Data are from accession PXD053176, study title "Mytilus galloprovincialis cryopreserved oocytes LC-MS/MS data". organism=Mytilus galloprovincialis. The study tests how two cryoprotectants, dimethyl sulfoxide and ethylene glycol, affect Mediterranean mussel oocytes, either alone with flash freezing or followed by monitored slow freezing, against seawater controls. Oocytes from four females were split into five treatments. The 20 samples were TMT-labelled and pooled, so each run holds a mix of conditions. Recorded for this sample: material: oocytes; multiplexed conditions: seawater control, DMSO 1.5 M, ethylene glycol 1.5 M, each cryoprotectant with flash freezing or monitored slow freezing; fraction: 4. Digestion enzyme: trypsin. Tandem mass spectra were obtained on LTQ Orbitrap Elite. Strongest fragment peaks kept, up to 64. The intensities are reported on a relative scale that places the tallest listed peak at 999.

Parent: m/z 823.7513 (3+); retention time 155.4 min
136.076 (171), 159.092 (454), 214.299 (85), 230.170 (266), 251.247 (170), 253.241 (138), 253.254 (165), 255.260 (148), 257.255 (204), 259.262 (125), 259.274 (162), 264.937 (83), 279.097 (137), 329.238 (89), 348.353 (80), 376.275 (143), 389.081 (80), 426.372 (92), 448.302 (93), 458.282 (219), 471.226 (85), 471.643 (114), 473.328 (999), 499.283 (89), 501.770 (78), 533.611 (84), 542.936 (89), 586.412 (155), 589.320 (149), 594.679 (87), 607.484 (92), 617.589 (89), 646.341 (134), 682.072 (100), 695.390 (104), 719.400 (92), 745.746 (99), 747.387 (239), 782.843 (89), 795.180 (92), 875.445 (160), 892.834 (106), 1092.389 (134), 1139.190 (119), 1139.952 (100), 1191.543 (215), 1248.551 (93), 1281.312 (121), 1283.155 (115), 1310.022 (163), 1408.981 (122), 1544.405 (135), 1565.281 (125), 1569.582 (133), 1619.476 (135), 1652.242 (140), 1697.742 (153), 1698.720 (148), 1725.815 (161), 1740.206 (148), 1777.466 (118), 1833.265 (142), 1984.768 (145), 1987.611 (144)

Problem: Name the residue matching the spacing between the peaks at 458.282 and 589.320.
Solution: The gap is 131.038, which matches methionine (M), residue mass 131.040.

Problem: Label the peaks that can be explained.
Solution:
- 376.275: y1 +K[+229.1629]
- 473.328: y2 +P
- 586.412: y3 +I
- 329.238: b1 +[+229.1629]-V
- 458.282: b2 +E
- 589.320: b3 +M
- 646.341: b4 +G
- 747.387: b5 +T
- 875.445: b6 +Q
- 1191.543: b9 +NSD
- 1697.742: b13
- 136.076: Imm-Y
- 159.092: Imm-W
- 230.170: tag ion

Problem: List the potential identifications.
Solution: [+229.1629]-VEMGTQNSDIDYDWIPK[+229.1629], probability 99%